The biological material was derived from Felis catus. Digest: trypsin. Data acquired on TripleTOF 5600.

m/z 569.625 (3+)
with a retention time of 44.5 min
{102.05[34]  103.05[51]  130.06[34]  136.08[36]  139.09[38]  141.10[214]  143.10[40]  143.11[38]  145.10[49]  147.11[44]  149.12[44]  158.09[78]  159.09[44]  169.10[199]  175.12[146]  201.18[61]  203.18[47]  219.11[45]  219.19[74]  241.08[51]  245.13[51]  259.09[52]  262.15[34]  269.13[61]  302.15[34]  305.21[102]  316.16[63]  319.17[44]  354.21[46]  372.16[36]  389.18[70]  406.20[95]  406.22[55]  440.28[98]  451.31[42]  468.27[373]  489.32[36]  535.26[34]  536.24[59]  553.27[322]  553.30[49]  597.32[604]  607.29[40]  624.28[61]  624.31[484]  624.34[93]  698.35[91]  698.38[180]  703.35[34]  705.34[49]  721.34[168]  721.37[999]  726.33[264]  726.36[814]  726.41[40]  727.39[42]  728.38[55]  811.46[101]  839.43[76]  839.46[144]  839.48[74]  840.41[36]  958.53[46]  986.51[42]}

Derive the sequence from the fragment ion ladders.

The precursor ion at m/z 569.625 carries charge 3+, so its neutral mass is 1705.853 Da.

y series (read from the C-terminus; start 19.018, water plus a proton):
y1 175.12: +156.10 = R
y2 262.15: +87.03 = S
y3 319.17: +57.02 = G
y4 406.20: +87.03 = S
y5 553.27: +147.07 = F
y6 624.31: +71.04 = A
y7 721.37: +97.06 = P
From the last y ion up to MH+: 985.49 = residues left unassigned

The b-ion series, read from the N-terminus, with a start of 1.007 (one proton):
b1 468.27: +467.26 = Y with the terminal +304.21
b2 597.32: +129.05 = E
b3 726.36: +129.04 = E
b4 839.46: +113.10 = L/I

The complement of y 721.37 lies 147.04 from b 839.46: F

Match = (+304.21)-YEELFPAFSGSR, mass (calc.) = 1705.862 Da. The ladders do not distinguish L from I.

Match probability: 99%
Peak assignments: y7 at 721.37; b3 at 726.36; b2 at 597.32; y6 at 624.31; b1 at 468.27; y5 at 553.27; int(PA-CO) at 141.10; int(PA) at 169.10; a3 at 698.38; y1 at 175.12; b4 at 839.46; cleaved tag at 305.21; a1 at 440.28; y4 at 406.20; y1-NH3 at 158.09; y4-NH3 at 389.18; y5-NH3 at 536.24; int(EE) at 259.09; y2-NH3 at 245.13; int(EE-H2O) at 241.08; int(AF) at 219.11; y3 at 319.17; b5 at 986.51; y6-NH3 at 607.29; Y immonium at 136.08; y5-H2O at 535.26; E immonium at 102.05; y7-H2O at 703.35; y2 at 262.15; y3-NH3 at 302.15